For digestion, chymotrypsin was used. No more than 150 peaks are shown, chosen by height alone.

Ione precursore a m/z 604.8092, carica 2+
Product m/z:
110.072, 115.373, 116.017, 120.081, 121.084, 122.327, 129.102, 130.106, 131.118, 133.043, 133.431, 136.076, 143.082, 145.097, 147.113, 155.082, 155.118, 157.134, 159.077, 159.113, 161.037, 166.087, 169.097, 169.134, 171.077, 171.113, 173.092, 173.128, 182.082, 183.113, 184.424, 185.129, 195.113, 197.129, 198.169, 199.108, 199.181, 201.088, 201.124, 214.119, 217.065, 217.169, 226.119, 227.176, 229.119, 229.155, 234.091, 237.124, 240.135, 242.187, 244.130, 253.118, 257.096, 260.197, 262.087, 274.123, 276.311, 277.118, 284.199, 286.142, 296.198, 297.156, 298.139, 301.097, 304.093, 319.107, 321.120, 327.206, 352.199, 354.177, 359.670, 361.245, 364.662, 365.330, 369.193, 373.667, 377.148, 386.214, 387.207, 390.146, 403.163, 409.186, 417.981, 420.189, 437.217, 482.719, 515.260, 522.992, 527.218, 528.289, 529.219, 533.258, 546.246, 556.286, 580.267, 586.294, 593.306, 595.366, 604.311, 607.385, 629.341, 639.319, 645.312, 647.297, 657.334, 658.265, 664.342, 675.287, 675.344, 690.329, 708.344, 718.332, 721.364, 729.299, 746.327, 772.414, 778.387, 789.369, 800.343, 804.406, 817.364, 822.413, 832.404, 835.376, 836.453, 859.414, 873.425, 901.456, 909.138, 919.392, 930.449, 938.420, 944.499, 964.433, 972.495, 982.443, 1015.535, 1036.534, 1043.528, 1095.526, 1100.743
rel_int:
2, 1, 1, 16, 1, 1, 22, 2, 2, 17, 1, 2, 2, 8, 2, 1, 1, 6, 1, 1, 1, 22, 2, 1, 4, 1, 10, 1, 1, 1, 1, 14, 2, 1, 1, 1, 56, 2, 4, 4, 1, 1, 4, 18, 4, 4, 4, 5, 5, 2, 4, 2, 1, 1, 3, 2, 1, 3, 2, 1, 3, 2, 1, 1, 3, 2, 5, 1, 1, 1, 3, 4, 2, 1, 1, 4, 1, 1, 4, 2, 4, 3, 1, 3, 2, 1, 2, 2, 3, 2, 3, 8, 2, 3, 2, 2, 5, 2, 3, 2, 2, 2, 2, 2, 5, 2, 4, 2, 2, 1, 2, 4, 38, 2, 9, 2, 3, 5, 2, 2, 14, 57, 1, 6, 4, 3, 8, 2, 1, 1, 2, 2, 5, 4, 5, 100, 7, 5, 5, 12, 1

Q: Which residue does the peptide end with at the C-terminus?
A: Phenylalanine, written F.

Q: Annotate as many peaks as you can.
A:
  166.09 y1 +F
  237.12 y2 +A
  593.31 y5 +REA
  297.16 y5++
  664.34 y6 +A
  721.36 y7 +G
  822.41 y8 +T
  982.44 y9 +C(+57.02)
  1095.53 y10 +L
  227.18 b2 +LL
  387.21 b3 +C(+57.02)
  772.41 b7
  901.46 b8 +E
  972.50 b9 +A
  1043.53 b10 +A
  804.41 y8-H2O
  964.43 y9-H2O
  482.72 y9-H2O++
  369.19 b3-H2O
  199.18 a2
  944.50 a9
  1015.54 a10
  143.08 internal AA
  159.08 internal TG
  173.09 internal EA-CO
  201.09 internal EA
  234.09 internal C(+57.02)T-CO
  262.09 internal C(+57.02)T
  274.12 internal LC(+57.02)
  301.10 internal C(+57.02)TG-H2O
  319.11 internal C(+57.02)TG
  386.21 internal TGAR
  390.15 internal C(+57.02)TGA
  120.08 immonium F
  133.04 immonium C(cam)
  121.08 immonium F isotope

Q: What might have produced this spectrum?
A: LLC(+57.02)TGAREAAF [99%]